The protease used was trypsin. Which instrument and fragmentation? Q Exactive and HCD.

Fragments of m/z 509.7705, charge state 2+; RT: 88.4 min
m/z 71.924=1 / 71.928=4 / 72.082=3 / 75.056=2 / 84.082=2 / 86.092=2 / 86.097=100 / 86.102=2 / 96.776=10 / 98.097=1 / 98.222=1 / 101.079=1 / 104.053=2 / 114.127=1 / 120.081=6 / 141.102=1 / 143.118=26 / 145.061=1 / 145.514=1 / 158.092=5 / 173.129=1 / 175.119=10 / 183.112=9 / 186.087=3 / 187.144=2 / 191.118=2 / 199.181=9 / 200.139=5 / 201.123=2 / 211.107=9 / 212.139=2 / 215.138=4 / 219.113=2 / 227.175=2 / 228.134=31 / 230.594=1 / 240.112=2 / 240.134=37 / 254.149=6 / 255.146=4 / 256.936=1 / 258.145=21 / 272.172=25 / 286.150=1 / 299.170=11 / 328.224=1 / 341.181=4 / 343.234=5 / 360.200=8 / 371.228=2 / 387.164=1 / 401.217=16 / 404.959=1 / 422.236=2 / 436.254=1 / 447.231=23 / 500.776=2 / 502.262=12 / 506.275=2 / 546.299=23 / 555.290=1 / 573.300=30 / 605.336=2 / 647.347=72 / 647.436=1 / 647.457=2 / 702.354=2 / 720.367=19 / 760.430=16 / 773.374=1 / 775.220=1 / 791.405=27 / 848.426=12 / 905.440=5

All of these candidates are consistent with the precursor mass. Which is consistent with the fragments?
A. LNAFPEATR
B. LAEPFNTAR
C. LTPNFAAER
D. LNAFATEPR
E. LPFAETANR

D
The counts of b and y ions that match are 7 for A, 3 for B, 4 for C, 10 for D and 3 for E.

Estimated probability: 99%
Matched peaks:
175.119 → y1
272.172 → y2
401.217 → y3
502.262 → y4
573.300 → y5
720.367 → y6
791.405 → y7
905.440 → y8
228.134 → b2
299.170 → b3
158.092 → y1-NH3
255.146 → y2-NH3
555.290 → y5-H2O
702.354 → y6-H2O
211.107 → b2-NH3
200.139 → a2
186.087 → internal NA
191.118 → internal AF-CO
219.113 → internal AF
86.097 → Imm-L/I
120.081 → Imm-F